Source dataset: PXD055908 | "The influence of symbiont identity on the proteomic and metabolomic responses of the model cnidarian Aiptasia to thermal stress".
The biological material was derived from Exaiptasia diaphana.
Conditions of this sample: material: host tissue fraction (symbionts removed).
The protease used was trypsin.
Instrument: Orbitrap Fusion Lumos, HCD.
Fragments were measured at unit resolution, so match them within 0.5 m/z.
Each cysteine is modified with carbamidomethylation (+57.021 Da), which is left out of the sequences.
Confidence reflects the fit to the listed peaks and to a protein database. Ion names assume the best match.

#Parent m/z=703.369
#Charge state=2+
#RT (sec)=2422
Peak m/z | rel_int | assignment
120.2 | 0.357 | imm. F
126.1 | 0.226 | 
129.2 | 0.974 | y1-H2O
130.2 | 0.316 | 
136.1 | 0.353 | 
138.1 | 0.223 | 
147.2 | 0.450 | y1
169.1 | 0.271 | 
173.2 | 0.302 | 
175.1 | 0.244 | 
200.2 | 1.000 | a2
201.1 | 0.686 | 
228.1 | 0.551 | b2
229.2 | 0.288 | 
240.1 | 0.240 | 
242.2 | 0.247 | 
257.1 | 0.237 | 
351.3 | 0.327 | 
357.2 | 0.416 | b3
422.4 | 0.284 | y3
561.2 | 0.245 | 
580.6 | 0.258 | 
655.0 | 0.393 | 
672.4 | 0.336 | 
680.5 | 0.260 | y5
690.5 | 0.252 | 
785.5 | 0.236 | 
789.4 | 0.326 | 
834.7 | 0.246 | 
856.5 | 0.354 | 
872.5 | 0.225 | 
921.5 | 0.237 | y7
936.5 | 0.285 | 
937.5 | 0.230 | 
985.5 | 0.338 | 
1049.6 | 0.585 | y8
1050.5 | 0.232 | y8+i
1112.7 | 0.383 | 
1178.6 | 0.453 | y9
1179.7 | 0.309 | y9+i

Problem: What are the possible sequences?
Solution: NLEQQLEEFKK
Certainty: 99%

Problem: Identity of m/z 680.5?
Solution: The ion y5 gives the peak at m/z 680.5; it corresponds to the last 5 residues (EEFKK), charge 1+.

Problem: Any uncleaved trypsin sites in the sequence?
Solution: Yes, 1; the enzyme did not cut after K10.

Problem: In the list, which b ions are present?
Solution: b2 and b3.